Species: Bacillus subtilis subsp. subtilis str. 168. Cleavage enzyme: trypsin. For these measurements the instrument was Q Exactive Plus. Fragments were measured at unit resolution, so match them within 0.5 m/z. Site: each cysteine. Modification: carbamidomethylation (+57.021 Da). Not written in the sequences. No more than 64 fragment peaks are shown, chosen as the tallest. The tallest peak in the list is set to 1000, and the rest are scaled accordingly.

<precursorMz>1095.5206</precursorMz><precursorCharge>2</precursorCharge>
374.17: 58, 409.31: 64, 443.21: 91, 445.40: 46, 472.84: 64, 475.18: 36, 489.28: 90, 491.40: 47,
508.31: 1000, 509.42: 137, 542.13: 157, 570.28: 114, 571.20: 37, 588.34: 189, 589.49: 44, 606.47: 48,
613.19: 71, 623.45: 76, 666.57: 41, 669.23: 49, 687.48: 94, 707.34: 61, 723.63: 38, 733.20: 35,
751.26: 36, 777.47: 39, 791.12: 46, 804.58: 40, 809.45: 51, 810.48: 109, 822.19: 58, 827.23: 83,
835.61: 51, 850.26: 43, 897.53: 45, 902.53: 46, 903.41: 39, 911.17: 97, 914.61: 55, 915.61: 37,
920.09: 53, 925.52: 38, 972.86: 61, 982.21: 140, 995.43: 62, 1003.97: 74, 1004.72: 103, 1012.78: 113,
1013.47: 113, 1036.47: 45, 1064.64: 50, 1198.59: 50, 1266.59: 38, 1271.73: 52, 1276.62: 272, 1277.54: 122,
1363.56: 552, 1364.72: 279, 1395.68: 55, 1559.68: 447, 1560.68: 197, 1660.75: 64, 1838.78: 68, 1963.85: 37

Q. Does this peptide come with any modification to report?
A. No, nothing to report.

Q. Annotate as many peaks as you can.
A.
- y11, 1276.62
- y12 +S, 1363.56
- y14 +PV, 1559.68
- y15 +T, 1660.75
- y18 2+ +STN, 982.21
- b8, 827.23
- b9 +S, 914.61
- b13, 1266.59
- b14 +E, 1395.68
- b18, 1838.78
- b19 2+ +W, 1013.47
- b6-H2O, 613.19
- b8-H2O, 809.45
- b8-NH3, 810.48
- b9-NH3, 897.53
- b11-H2O, 1064.64
- b9 isotope, 915.61
- y11 isotope, 1277.54
- y12 isotope, 1364.72
- y14 isotope, 1560.68

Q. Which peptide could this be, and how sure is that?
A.
- VQSTNTPVSPAPSEEKGEWF (confidence 99%)

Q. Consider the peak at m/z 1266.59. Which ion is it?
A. The ion at m/z 1266.59 is b13, corresponding to the first 13 residues (VQSTNTPVSPAPS), charge 1+.

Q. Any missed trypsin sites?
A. 1 skipped, after K16.